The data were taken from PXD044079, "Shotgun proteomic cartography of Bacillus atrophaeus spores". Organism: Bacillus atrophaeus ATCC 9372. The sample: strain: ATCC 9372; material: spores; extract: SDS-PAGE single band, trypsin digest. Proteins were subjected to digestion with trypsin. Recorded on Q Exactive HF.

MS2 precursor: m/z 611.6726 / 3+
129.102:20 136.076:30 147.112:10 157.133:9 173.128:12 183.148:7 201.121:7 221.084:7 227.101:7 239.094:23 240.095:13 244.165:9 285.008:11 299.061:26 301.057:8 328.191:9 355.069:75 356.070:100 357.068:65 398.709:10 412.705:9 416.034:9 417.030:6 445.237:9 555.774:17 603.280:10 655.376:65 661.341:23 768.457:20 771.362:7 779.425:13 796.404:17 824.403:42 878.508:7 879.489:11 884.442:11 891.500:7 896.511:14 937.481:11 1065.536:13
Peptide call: YRVGANYLQLPINSPK (confidence 0.99)
Modifications: none | Calculated mass: 1831.9945 Da | Mass error: +0.8 ppm | Share of listed intensity explained: 41% | Bonds covered: 8 of 15 | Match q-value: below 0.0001 | Protein's organism: Bacillus atrophaeus | Precursor neutral mass: 1831.996 Da | Order not fixed by the main ion series: Y1-N6, P11-I12, N13-S14
Annotated peaks: 129.102 = y1-H2O | 136.076 = Y immonium | 147.112 = y1 | 244.165 = y2 | 328.191 = y6^2 | 412.705 = b7^2 | 445.237 = y4 | 655.376 = y6 | 661.341 = b6 | 768.457 = y7 | 796.404 = a7 | 824.403 = b7 | 878.508 = y8-H2O | 879.489 = y8-NH3 | 896.511 = y8 | 937.481 = b8 | 1065.536 = b9